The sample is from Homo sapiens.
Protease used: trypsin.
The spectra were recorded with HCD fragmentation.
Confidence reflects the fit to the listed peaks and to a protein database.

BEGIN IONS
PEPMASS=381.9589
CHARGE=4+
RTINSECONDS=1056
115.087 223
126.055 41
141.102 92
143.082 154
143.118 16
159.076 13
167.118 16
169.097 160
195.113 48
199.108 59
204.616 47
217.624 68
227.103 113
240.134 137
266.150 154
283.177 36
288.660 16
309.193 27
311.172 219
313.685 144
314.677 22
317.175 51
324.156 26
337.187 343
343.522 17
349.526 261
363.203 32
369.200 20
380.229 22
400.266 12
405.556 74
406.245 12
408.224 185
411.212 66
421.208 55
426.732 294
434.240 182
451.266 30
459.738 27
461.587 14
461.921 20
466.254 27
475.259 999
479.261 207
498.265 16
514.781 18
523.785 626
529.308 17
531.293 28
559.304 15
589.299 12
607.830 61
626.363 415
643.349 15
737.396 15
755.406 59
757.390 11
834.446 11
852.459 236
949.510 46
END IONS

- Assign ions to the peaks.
  115.09: a2, 141.10: AP-CO internal, 143.08: b2, 167.12: PP-CO internal, 169.10: AP internal, 195.11: PP internal, 199.11: PE-CO internal, 227.10: PE internal, 240.13: b3, 266.15: PAP internal, 283.18: a4, 311.17: b4, 313.69: y5²⁺, 317.18: y8³⁺, 324.16: PPE internal, 337.19: APAP internal, 349.53: y9³⁺, 363.20: PAPP internal, 369.20: y6-H2O²⁺, 380.23: a5, 400.27: y3, 405.56: y11³⁺, 408.22: b5, 421.21: PPPE internal, 426.73: y7²⁺, 434.24: PAPAP internal, 451.27: a6, 461.59: y13³⁺, 461.92: y13³⁺+i, 466.25: y8-H2O²⁺, 475.26: y8²⁺, 479.26: b6, 514.78: y9-H2O²⁺, 523.79: y9²⁺, 529.31: y4, 531.29: PAPAPP internal, 559.30: y10²⁺, 589.30: PAPPPE internal, 607.83: y11²⁺, 626.36: y5, 643.35: y12²⁺, 737.40: y6-H2O, 755.41: y6, 834.45: y7-H2O, 852.46: y7, 949.51: y8

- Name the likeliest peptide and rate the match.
  AAPAPAPPPEPERPK
Match probability: 0.99

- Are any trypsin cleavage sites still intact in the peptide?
  No missed sites.

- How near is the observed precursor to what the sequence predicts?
  The m/z calculates to 381.9597, so the error is -2.1 ppm.

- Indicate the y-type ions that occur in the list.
  y3, y4, y5, y6, y7, y8, y9, y10, y11, y12 and y13.

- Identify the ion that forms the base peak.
  The signal at m/z 475.259 is annotated y8²⁺: the last 8 residues (PPEPERPK), charge 2+.